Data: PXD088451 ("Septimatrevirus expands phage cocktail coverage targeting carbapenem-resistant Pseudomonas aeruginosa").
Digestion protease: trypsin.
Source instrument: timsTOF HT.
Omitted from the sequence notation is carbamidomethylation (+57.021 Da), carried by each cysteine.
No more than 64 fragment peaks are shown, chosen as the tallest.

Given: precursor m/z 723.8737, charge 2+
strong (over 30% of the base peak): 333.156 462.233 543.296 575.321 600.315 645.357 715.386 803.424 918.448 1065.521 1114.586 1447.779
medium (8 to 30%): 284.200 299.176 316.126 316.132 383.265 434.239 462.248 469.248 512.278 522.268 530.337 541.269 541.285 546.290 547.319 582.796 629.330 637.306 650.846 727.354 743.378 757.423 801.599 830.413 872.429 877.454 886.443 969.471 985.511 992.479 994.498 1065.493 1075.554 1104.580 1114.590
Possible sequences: {"NLAYIANSGPLWQ": "99%"}
Mods: none | Mass error: +1.7 ppm | Explained intensity: 34% | Precursor neutral mass: 1445.733 Da
Peak identities:
333.156,y2 +WQ
543.296,y4 +PL
600.315,y5 +G
872.429,y8 +ANS
985.511,y9 +I
299.176,b3 +NLA
462.233,b4 +Y
575.321,b5 +I
1114.590,b11
316.132,y2-17
629.330,b6-17
743.378,b7-17
830.413,b8-17
886.443,b9-18
434.239,a4